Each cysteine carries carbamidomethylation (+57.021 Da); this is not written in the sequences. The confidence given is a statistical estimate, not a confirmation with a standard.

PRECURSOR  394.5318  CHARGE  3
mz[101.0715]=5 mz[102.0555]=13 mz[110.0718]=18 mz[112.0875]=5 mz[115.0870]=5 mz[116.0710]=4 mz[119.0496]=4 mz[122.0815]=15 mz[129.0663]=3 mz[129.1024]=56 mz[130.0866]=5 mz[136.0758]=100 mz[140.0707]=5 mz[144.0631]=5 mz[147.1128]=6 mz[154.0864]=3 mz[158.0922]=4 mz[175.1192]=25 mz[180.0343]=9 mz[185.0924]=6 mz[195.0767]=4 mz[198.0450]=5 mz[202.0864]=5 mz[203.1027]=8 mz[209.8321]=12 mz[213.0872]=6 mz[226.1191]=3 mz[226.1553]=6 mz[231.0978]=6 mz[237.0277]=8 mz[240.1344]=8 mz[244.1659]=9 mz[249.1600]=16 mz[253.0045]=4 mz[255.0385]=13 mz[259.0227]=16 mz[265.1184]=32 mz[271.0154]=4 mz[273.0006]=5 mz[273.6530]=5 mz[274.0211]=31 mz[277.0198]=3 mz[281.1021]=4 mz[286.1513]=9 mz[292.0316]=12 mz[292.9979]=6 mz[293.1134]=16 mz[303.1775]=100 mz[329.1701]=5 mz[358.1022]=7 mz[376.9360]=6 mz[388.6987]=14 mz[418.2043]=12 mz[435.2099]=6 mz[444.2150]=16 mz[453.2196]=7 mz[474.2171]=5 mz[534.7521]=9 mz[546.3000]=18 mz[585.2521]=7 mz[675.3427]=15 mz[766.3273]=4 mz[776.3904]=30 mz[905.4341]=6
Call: IYETEKDQR
Probability correct: 0.99
Molecular formula: C50H80N14O19 | Calculated monoisotopic mass: 1180.5724 Da | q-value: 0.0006 | Residues the ladder does not order: none
Marked peaks:
y1	175.1192
y2	303.1775
y3	418.2043
y4	546.3000
y4 2+	273.6530
y5	675.3427
y6	776.3904
y6 2+	388.6987
y7	905.4341
y7 2+	453.2196
y8 2+	534.7521
y1-NH3	158.0922
y2-NH3	286.1513
y5-H2O 2+	329.1701
y7-H2O 2+	444.2150
a2	249.1600
internal ET-CO	203.1027
internal ET-H2O	213.0872
internal ET	231.0978
internal YE-CO	265.1184
internal YE	293.1134
internal TEKD	474.2171
immonium Q	101.0715
immonium E	102.0555
immonium R-NH3	112.0875
immonium Y	136.0758

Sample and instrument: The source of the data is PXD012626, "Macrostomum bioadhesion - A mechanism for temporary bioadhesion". The sample was obtained from Macrostomum lignano. Sample details: strain: DV1. The digest was prepared with trypsin. The instrument was Q Exactive, and the fragmentation method was HCD.